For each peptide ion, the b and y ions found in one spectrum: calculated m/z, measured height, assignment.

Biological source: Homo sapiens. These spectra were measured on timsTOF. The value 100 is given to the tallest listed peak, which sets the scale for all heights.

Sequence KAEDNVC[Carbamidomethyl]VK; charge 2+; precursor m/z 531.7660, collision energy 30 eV
246.181	48	y(2)
406.212	28	y(3)
444.209	50	b(4)
505.280	71	y(4)
558.252	51	b(5)
619.323	50	y(5)
657.320	59	b(6)
734.350	30	y(6)
817.351	50	b(7)
863.393	32	y(7)
916.419	41	b(8)
934.430	100	y(8)

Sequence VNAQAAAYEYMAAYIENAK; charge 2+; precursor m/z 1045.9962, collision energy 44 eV
285.156	15	b(3)
332.193	47	y(3)
413.214	12	b(4)
461.235	35	y(4)
484.251	69	b(5)
555.289	20	b(6)
574.320	20	y(5)
626.326	100	b(7)
737.383	57	y(6)
789.389	43	b(8)
808.420	45	y(7)
879.457	61	y(8)
918.432	22	b(9)
1010.498	12	y(9)
1081.495	11	b(10)
1173.561	13	y(10)
1212.535	9	b(11)
1283.573	9	b(12)
1302.604	9	y(11)
1354.610	39	b(13)
1465.667	19	y(12)
1517.673	12	b(14)
1536.704	11	y(13)
1607.741	10	y(14)
1630.757	15	b(15)

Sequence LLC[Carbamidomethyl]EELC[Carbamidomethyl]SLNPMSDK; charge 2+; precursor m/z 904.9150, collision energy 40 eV
262.140	28	y(2)
349.172	16	y(3)
387.206	27	b(3)
516.249	20	b(4)
577.265	100	y(5)
645.291	65	b(5)
691.308	27	y(6)
758.375	30	b(6)
804.392	16	y(7)
891.424	19	y(8)
918.406	13	b(7)
1005.438	16	b(8)
1051.455	13	y(9)
1118.522	18	b(9)
1164.539	10	y(10)
1232.565	9	b(10)
1293.581	9	y(11)
1329.618	9	b(11)
1422.624	14	y(12)
1460.658	14	b(12)
1547.690	8	b(13)
1582.655	10	y(13)

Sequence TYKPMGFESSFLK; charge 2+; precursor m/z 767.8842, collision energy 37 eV
260.197	22	y(2)
393.213	18	b(3)
407.265	27	y(3)
490.266	24	b(4)
494.297	7	y(4)
581.329	48	y(5)
621.307	14	b(5)
710.372	11	y(6)
825.396	20	b(7)
857.440	16	y(7)
914.462	45	y(8)
1041.471	22	b(9)
1045.502	18	y(9)
1128.503	12	b(10)
1142.555	100	y(10)
1270.650	15	y(11)
1275.571	12	b(11)
1388.656	13	b(12)
1433.713	14	y(12)

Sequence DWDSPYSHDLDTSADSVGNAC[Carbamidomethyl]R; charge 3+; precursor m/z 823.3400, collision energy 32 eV
289.129	65	y(5)^2
302.114	46	b(2)
335.150	51	y(2)
382.179	18	y(7)^2
406.187	25	y(3)
417.140	59	b(3)
439.693	71	y(8)^2
475.211	70	y(9)^2
504.173	39	b(4)
518.727	29	y(10)^2
520.230	26	y(4)
569.251	32	y(11)^2
577.251	100	y(5)
601.225	35	b(5)
608.749	60	b(10)^2
626.765	58	y(12)^2
666.262	30	b(11)^2
676.320	50	y(6)
716.786	65	b(12)^2
760.302	54	b(13)^2
763.352	89	y(7)
764.289	20	b(6)
795.821	40	b(14)^2
852.866	30	y(16)^2
853.334	60	b(15)^2
878.378	60	y(8)
896.850	43	b(16)^2
934.397	37	y(17)^2
946.384	17	b(17)^2
949.416	51	y(9)
974.895	33	b(18)^2
982.924	26	y(18)^2
988.380	14	b(8)
1026.440	44	y(19)^2
1031.917	45	b(19)^2
1036.448	22	y(10)
1067.435	61	b(20)^2
1083.953	35	y(20)^2
1137.495	22	y(11)
1147.451	25	b(21)^2
1216.491	25	b(10)
1252.522	34	y(12)
1331.517	12	b(11)
1432.565	22	b(12)
1519.597	28	b(13)

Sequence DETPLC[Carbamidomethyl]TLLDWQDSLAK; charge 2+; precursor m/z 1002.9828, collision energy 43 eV
346.124	100	b(3)
418.266	37	y(4)
533.293	85	y(5)
556.261	60	b(5)
661.352	49	y(6)
716.292	28	b(6)
817.340	40	b(7)
847.431	27	y(7)
962.458	50	y(8)
1043.508	55	b(9)
1075.542	46	y(9)
1289.674	36	y(11)
1472.673	32	b(12)

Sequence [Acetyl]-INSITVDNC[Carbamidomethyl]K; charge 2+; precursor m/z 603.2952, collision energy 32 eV
270.145	33	b(2)
307.143	18	y(2)
357.177	35	b(3)
421.186	19	y(3)
470.261	10	b(4)
536.213	42	y(4)
571.309	21	b(5)
635.282	21	y(5)
736.329	100	y(6)
849.413	12	y(7)
899.447	6	b(8)
936.445	35	y(8)
1050.488	15	y(9)
1059.478	6	b(9)

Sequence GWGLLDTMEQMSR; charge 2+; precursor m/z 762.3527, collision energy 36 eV
244.108	65	b(2)
262.151	26	y(2)
301.130	65	b(3)
393.191	42	y(3)
414.214	47	b(4)
521.250	31	y(4)
527.298	34	b(5)
642.325	25	b(6)
650.293	39	y(5)
743.372	40	b(7)
781.333	62	y(6)
882.381	77	y(7)
997.408	100	y(8)
1110.492	33	y(9)
1223.576	37	y(10)
1280.597	25	y(11)

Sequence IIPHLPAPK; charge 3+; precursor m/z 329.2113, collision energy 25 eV
244.166	37	y(2)
331.703	100	y(6)^2
380.229	37	y(7)^2
412.255	41	y(4)
461.287	53	b(4)
525.340	47	y(5)
662.398	24	y(6)
759.451	55	y(7)

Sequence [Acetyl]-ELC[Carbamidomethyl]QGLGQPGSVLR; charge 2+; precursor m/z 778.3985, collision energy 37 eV
285.145	14	b(2)
288.203	14	y(2)
387.271	14	y(3)
445.175	17	b(3)
474.303	15	y(4)
573.234	6	b(4)
628.378	100	y(6)
630.255	22	b(5)
743.339	19	b(6)
756.436	19	y(7)
800.361	14	b(7)
813.458	61	y(8)
926.542	16	y(9)
928.419	11	b(8)
983.563	20	y(10)
1111.622	14	y(11)
1169.526	6	b(11)
1271.652	8	y(12)
1381.678	5	b(13)
1384.737	12	y(13)

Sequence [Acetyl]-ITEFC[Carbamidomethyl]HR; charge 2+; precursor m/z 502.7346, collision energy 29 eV
257.150	23	b(2)
312.178	12	y(2)
386.192	21	b(3)
472.209	67	y(3)
533.261	15	b(4)
619.277	58	y(4)
693.291	15	b(5)
748.320	97	y(5)
830.350	11	b(6)
849.367	100	y(6)